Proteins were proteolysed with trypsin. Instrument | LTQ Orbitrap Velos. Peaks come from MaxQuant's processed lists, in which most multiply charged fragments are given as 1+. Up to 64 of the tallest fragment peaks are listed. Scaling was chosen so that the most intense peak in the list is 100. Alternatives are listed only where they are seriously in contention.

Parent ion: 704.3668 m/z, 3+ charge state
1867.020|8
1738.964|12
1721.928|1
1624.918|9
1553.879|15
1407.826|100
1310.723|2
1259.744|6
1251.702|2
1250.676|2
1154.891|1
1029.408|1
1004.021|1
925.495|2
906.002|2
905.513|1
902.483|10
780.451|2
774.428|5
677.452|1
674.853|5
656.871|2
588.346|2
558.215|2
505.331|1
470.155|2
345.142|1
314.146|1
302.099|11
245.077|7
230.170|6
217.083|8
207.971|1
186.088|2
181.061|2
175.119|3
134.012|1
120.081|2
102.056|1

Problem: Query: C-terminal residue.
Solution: R, that is, arginine.

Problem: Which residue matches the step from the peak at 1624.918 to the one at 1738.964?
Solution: The gap amounts to 114.046; the matching residue is asparagine (N) at residue mass 114.043.

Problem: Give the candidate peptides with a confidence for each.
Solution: DEGANAFFK[+229.1629]GAWSNVLR
Probability: 0.99

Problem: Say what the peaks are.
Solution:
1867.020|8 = y15
1738.964|12 = y13
1721.928|1 = y13-NH3
1624.918|9 = y12
1553.879|15 = y11
1407.826|100 = n/a
1310.723|2 = n/a
1259.744|6 = y9
1251.702|2 = n/a
1250.676|2 = n/a
1154.891|1 = n/a
1029.408|1 = n/a
1004.021|1 = n/a
925.495|2 = y15-NH3(2+)
906.002|2 = n/a
905.513|1 = n/a
902.483|10 = y8
780.451|2 = n/a
774.428|5 = y6
677.452|1 = n/a
674.853|5 = n/a
656.871|2 = n/a
588.346|2 = y5
558.215|2 = b6
505.331|1 = int. FK[+229.1629]
470.155|2 = b5-NH3
345.142|1 = n/a
314.146|1 = int. GANA
302.099|11 = b3
245.077|7 = b2
230.170|6 = intact tag
217.083|8 = a2
207.971|1 = n/a
186.088|2 = int. AN
181.061|2 = n/a
175.119|3 = y1
134.012|1 = n/a
120.081|2 = F immonium
102.056|1 = E immonium

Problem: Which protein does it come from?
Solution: ADP/ATP translocase 1 (Slc25a4, P48962), residues 264 to 280.

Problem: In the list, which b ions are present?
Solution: b2, b3 and b6.

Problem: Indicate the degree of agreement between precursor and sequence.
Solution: Against the calculated m/z of 704.3672, the error is -0.6 ppm.